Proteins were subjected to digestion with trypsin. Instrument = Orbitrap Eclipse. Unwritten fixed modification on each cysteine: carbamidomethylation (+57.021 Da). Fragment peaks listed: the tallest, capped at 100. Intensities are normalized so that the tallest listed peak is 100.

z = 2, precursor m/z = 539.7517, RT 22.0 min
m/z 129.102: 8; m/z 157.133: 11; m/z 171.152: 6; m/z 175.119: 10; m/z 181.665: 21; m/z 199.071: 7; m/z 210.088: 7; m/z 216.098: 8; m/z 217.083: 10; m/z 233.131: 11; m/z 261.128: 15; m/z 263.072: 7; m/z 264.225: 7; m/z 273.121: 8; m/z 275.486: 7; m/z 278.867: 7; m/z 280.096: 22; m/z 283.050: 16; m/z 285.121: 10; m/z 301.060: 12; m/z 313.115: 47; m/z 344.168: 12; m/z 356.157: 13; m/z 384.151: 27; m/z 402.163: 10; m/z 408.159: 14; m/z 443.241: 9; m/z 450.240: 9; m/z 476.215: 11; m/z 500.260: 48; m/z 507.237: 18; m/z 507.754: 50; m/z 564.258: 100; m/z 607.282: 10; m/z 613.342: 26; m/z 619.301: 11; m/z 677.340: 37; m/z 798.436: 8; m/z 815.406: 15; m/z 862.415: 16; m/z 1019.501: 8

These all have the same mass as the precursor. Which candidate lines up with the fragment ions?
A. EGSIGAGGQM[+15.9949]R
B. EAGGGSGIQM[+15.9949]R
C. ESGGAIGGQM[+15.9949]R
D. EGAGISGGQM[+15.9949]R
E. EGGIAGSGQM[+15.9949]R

Option: C; peptide: ESGGAIGGQM[+15.9949]R.

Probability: 99%
Interpreted peaks: 564.258 (y5), 507.754 (prec-CH4SO^2+), 500.260 (y5-CH4SO), 313.115 (b4-H2O), 677.340 (y6), 384.151 (b5-H2O), 613.342 (y6-CH4SO), 507.237 (y4), 862.415 (y9), 402.163 (b5), 217.083 (b2), 175.119 (y1), 443.241 (y4-CH4SO), 273.121 (internal SGGA), 199.071 (b2-H2O)